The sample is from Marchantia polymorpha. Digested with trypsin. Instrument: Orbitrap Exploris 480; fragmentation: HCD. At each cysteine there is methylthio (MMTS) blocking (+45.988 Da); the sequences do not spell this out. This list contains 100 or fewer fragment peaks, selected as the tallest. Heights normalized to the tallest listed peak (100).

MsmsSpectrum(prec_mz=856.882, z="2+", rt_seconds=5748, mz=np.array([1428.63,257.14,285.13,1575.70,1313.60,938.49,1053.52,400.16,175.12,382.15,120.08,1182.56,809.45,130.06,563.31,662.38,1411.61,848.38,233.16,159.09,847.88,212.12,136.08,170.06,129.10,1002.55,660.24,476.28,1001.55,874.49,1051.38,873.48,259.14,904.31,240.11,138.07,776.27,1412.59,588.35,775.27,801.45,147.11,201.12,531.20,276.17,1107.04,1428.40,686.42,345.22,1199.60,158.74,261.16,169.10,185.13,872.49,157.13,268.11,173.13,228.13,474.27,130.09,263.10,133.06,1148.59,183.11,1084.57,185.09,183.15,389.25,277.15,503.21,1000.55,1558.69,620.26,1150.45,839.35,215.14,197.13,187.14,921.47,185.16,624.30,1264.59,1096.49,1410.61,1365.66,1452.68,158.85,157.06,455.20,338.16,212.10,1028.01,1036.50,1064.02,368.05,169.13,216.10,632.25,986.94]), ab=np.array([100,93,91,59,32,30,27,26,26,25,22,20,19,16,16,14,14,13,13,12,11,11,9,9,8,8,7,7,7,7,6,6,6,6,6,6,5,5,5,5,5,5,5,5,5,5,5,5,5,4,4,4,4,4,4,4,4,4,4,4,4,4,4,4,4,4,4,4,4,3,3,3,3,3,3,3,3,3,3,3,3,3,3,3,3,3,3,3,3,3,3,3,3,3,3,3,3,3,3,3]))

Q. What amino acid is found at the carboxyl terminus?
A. That is arginine (R).

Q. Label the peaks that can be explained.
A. 175.12 -> y1 +R; 276.17 -> y2 +T; 389.25 -> y3 +I; 476.28 -> y4 +S; 563.31 -> y5 +S; 662.38 -> y6 +V; 809.45 -> y7 +F; 938.49 -> y8 +E; 1053.52 -> y9 +D; 1182.56 -> y10 +E; 1313.60 -> y11 +M; 1428.63 -> y12 +D; 1575.70 -> y13 +F; 285.13 -> b2 +HF; 400.16 -> b3 +D; 531.20 -> b4 +M; 660.24 -> b5 +E; 775.27 -> b6 +D; 904.31 -> b7 +E; 1051.38 -> b8 +F; 1150.45 -> b9 +V; 259.14 -> y2-NH3; 921.47 -> y8-NH3; 1036.50 -> y9-NH3; 1410.61 -> y12-H2O; 1411.61 -> y12-NH3; 382.15 -> b3-H2O; 257.14 -> a2; 503.21 -> a4; 632.25 -> a5; 847.88 -> p-H2O²⁺; 173.13 -> internal SI-CO; 183.11 -> internal SI-H2O; 187.14 -> internal IT-CO; 197.13 -> internal IT-H2O; 201.12 -> internal SI; 215.14 -> internal IT; 263.10 -> internal FD; 120.08 -> imm F; 848.38 -> p-H2O²⁺ iso1

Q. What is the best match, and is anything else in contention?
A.
  HFDMEDEFVSSITR [secure, 99%]

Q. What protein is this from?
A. Eukaryotic translation initiation factor 5B (AXG93_4242s1090, A0A176VVP8), residues 1491 to 1504; number of other genes with the same peptide: 1.

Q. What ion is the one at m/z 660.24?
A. The ion observed at m/z 660.24 is b5. It represents the first 5 residues (HFDME), charge 1+.